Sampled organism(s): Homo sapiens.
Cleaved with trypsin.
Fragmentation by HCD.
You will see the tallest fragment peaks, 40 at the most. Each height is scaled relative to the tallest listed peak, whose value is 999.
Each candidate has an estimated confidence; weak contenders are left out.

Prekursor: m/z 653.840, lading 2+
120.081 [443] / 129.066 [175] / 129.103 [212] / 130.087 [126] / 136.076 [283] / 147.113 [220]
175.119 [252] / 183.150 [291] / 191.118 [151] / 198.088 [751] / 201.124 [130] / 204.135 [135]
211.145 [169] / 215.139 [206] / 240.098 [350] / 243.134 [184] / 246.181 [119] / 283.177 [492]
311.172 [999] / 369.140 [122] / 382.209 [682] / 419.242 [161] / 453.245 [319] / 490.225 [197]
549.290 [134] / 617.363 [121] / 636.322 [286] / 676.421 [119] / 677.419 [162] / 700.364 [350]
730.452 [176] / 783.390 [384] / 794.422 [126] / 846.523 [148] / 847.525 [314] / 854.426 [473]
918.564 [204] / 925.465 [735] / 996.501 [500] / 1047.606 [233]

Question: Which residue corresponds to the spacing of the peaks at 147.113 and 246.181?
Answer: Spacing 99.068 -> valine (V), residue mass 99.068.

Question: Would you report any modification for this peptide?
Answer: Yes, it is modified: carbamylation on the N-terminus.

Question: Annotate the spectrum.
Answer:
* 147.113 = y1 +K
* 246.181 = y2 +V
* 549.290 = y5 +SSE
* 636.322 = y6 +S
* 783.390 = y7 +F
* 854.426 = y8 +A
* 925.465 = y9 +A
* 996.501 = y10 +A
* 198.088 = b2 +[Carbamyl]-GP
* 311.172 = b3 +L
* 382.209 = b4 +A
* 453.245 = b5 +A
* 129.103 = y1-H2O
* 130.087 = y1-NH3
* 283.177 = a3
* 183.150 = internal PL-CO
* 211.145 = internal PL
* 120.081 = immonium F

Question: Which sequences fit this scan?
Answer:
  [Carbamyl]-GPLAAAFSSSEVK: 0.90

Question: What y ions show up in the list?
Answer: y1, y2, y5, y6, y7, y8, y9 and y10.